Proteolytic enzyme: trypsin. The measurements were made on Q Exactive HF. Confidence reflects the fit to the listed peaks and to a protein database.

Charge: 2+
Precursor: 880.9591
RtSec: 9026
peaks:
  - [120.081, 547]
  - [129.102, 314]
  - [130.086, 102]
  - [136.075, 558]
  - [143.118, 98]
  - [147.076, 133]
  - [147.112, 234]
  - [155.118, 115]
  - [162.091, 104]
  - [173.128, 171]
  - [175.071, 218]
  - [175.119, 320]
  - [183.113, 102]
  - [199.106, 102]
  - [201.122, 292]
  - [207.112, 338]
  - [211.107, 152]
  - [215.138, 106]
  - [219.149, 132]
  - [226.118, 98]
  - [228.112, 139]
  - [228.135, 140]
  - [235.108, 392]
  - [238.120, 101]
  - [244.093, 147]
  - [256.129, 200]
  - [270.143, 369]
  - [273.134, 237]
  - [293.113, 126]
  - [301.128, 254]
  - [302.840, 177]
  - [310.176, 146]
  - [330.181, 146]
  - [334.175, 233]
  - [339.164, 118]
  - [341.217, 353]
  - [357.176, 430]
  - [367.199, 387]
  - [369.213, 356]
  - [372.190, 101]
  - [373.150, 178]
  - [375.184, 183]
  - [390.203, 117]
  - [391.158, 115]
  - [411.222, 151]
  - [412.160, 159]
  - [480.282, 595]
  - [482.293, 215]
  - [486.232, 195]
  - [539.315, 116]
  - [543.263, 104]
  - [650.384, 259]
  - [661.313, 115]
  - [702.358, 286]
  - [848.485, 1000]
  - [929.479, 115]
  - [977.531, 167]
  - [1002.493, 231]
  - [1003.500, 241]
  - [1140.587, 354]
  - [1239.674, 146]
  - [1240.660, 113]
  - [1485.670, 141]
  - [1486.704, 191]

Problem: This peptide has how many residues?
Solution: Residue count: 16.

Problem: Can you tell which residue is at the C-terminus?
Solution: K, lysine.

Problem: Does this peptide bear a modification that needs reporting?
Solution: No modification to report.

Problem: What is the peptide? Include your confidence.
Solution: SSISFVYEPTGILGYK (confidence 0.99)

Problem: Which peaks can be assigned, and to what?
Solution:
ion	m/z
immonium F	120.081
y1-H2O	129.102
y1-NH3	130.086
immonium Y	136.075
a2	147.076
y1	147.112
internal-SI-CO	173.128
b2	175.071
internal-SI-H2O	183.113
internal-PT	199.106
internal-SI	201.122
internal-SF-CO	207.112
internal-SF	235.108
internal-PTG-H2O	238.120
internal-PTG	256.129
b3-H2O	270.143
internal-YE	293.113
y2	310.176
internal-SFV	334.175
internal-GILG	341.217
b4-H2O	357.176
y3	367.199
internal-PTGI	369.213
b4	375.184
y4	480.282
internal-PTGIL	482.293
internal-PTGILG	539.315
y6	650.384
y8	848.485
y9	977.531
y10	1140.587
y11	1239.674

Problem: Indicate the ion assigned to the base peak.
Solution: The identity of the m/z 848.485 peak is y8: the last 8 residues (PTGILGYK), charge 1+.

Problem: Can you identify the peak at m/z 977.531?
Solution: For m/z 977.531, the assignment is y9: the last 9 residues (EPTGILGYK), charge 1+.